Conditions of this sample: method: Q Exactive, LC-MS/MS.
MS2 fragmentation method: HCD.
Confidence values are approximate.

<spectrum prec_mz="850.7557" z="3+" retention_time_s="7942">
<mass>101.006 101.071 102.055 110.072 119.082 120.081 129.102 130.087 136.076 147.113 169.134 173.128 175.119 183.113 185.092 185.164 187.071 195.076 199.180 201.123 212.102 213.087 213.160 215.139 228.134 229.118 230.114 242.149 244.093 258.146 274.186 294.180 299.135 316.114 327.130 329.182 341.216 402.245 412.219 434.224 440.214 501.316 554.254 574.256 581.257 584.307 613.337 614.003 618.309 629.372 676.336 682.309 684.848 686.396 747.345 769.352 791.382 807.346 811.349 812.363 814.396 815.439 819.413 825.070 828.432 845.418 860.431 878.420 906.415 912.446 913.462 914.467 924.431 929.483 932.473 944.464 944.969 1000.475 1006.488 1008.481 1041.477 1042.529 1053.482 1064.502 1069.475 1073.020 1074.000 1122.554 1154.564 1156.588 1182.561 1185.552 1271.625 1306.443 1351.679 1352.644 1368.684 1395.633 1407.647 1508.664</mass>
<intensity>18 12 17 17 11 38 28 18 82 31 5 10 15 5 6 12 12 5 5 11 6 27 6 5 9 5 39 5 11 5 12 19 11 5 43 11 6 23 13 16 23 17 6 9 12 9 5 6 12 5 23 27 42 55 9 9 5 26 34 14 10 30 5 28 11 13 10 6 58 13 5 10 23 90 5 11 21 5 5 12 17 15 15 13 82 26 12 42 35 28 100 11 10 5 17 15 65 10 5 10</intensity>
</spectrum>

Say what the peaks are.
175.119 = y1 +R, 274.186 = y2 +V, 402.245 = y3 +Q, 501.316 = y4 +V, 629.372 = y5 +Q, 686.396 = y6 +G, 815.439 = y7 +E, 929.483 = y8 +N, 1271.625 = y11 +DNI, 1368.684 = y12 +P, 684.848 = y12^2, 807.346 = b6, 906.415 = b7 +V, 1069.475 = b8 +Y, 1182.561 = b9 +L, 912.446 = y8-17, 676.336 = y12-17^2, 878.420 = a7, 1041.477 = a8, 1154.564 = a9, 185.092 = internal PD-28, 187.071 = internal EG, 201.123 = internal EV-28, 213.087 = internal PD, 228.134 = internal NI, 229.118 = internal EV, 244.093 = internal NE, 327.130 = internal PDN, 440.214 = internal LPDN, 554.254 = internal PDNIN, 101.071 = immonium Q, 102.055 = immonium E, 120.081 = immonium F, 136.076 = immonium Y

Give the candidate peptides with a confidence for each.
  NFRMEEVYLPDNINEGQVQVR (secure, 99%)

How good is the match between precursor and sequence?
Theoretical m/z 850.7517; mass error +4.7 ppm.

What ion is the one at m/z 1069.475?
Identity of m/z 1069.475: b8 - the first 8 residues (NFRMEEVY), charge 1+.

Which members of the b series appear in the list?
b6, b7, b8 and b9.